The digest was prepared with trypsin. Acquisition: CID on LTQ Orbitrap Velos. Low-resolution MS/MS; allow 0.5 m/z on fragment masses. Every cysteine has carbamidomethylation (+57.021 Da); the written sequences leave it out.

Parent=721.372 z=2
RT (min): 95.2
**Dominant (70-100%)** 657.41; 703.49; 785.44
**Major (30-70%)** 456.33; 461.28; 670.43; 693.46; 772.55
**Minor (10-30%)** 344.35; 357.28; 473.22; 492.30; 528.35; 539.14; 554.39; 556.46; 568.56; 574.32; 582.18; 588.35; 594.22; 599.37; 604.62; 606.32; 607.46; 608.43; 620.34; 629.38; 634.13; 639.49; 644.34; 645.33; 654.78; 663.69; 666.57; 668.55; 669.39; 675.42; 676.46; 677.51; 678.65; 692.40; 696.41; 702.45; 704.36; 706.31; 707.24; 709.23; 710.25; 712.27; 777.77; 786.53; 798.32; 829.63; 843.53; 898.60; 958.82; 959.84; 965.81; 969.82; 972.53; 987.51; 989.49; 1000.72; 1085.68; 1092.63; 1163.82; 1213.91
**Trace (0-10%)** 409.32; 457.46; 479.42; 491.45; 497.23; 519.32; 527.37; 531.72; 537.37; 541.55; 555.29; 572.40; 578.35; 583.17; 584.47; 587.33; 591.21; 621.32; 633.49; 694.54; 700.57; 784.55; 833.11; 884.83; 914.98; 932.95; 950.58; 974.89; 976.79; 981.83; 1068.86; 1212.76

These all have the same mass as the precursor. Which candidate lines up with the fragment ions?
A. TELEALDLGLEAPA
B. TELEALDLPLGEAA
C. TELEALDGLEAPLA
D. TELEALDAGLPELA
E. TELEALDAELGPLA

The answer is E. Matched b and y ions: 8 for A, 8 for B, 9 for C, 10 for D and 13 for E.

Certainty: 99%
Explained peaks:
y4	357.28
y6	599.37
y7	670.43
y8	785.44
y9	898.60
b3	344.35
b4	473.22
b6	657.41
b7	772.55
b8	843.53
b9	972.53
b10	1085.68
b6-H2O	639.49
a6	629.38
y8 M+1	786.53